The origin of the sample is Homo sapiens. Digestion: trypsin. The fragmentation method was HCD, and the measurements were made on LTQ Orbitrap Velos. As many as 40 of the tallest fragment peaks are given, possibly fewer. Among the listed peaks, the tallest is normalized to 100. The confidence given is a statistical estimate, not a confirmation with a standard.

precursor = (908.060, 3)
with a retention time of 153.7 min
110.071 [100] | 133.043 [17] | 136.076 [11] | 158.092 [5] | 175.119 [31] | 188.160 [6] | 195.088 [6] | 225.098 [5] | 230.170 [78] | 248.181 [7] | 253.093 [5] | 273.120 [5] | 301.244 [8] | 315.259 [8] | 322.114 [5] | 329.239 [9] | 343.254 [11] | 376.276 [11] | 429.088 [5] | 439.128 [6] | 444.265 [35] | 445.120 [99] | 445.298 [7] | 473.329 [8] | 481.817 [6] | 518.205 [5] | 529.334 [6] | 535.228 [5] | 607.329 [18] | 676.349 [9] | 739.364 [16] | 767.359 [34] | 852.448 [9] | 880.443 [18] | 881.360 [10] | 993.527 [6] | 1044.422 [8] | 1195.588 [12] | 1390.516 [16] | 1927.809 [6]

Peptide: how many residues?
Peptide length = 20 residues.

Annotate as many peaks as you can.
110.07: imm. H
230.17: tag ion
444.27: b2
767.36: b4
175.12: y1
607.33: b3
880.44: b5
133.04: imm. C(cam)
739.36: a4
1390.52: y11
1195.59: b8
136.08: imm. Y
881.36: y7
852.45: a5
329.24: b1
301.24: a1
1044.42: y8
195.09: internal HG
439.13: internal DYC(cam)
993.53: b6
273.12: y2-NH3
518.21: y4-NH3
158.09: y1-NH3
535.23: y4
253.09: internal DH
225.10: internal DH-CO

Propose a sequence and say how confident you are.
(tmt)-VDYC(cam)LLSDHGC(cam)EYSC(cam)VNMDR [confident]

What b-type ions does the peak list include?
b1, b2, b3, b4, b5, b6 and b8.